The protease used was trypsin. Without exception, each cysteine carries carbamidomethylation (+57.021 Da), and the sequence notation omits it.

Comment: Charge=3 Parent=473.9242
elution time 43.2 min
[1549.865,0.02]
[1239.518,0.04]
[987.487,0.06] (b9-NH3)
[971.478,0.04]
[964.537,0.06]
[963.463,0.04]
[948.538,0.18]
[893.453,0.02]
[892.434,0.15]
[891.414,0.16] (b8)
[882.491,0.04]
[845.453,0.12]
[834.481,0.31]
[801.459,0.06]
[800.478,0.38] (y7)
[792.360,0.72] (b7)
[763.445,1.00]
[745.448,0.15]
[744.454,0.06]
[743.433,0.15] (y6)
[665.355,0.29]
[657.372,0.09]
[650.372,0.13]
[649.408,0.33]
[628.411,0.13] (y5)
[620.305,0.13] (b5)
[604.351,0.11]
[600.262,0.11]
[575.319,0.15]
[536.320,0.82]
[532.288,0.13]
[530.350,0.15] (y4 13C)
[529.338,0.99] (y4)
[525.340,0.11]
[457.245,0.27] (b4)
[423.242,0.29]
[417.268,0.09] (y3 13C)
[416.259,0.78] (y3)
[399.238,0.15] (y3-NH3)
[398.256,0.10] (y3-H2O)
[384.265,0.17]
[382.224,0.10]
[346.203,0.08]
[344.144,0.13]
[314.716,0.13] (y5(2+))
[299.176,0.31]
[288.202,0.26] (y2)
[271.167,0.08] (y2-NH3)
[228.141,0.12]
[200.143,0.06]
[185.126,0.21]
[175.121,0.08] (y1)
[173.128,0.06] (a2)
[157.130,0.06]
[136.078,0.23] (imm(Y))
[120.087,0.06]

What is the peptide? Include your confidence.
LSQQYGDVLQIR (99%)